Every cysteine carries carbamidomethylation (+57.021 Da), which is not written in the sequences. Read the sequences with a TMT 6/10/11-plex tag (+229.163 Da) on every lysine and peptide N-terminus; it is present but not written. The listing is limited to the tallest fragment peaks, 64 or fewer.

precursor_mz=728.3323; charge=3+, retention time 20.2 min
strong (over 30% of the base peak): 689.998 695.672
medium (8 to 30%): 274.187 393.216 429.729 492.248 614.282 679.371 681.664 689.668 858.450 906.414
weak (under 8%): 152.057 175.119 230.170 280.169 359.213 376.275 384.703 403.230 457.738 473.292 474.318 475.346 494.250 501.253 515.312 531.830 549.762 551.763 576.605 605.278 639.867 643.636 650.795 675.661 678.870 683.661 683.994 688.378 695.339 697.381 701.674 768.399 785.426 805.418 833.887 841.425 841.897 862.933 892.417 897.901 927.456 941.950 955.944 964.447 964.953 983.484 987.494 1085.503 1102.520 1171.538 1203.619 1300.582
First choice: EREVDEDS[Phospho]EPEREVR
ID confidence: confident
Modifications: phosphorylation on S8; Elemental formula: C82[13C]4H141N25[15N]O38P; Precursor mass error: +0.4 ppm; Protein: Ubiquitin carboxyl-terminal hydrolase 39 (USP39, Q53GS9); Species: Homo sapiens; Precursor neutral mass: 2181.975 Da; Stretches of unproven order: E3-D5
Ions assigned:
| m/z | ion |
|---|---|
| 175.119 | y1 |
| 230.170 | tag ion |
| 274.187 | y2 |
| 280.169 | y4^2 |
| 359.213 | b1 |
| 384.703 | y6-NH3^2 |
| 393.216 | y6^2 |
| 403.230 | y3 |
| 429.729 | b5^2 |
| 457.738 | y7^2 |
| 492.248 | y8-H3PO4^2 |
| 494.250 | b6^2 |
| 515.312 | b2 |
| 549.762 | y9-H3PO4^2 |
| 551.763 | b7^2 |
| 614.282 | y10-H3PO4^2 |
| 650.795 | b9-H3PO4^2 |
| 688.378 | y5 |
| 695.672 | precursor-H3PO4^3 |
| 768.399 | y6-NH3 |
| 785.426 | y6 |
| 841.425 | b5-NH3 |
| 841.897 | b12-H3PO4^2 |
| 858.450 | b5 |
| 906.414 | b13-H3PO4^2 |
| 955.944 | b14-H3PO4^2 |
| 983.484 | y8-H3PO4 |
| 987.494 | b6 |
| 1085.503 | b7-NH3 |
| 1102.520 | b7 |
| 1171.538 | b8-H3PO4 |
| 1300.582 | b9-H3PO4 |

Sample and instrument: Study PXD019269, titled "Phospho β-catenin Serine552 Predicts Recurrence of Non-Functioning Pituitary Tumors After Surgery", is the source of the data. The sample material stems from Homo sapiens. The sample: material: pituitary tumour tissue; clinical group: non-functioning pituitary tumour; extract: TiO2 phosphopeptide enrichment; tmt channels: non-invasive/non-recurrent (126), invasive (127, 129), recurrent (130); fraction: bRPLC fraction 3. Proteolysis was carried out with trypsin. The fragmentation method was HCD, and the measurements were made on LTQ Orbitrap.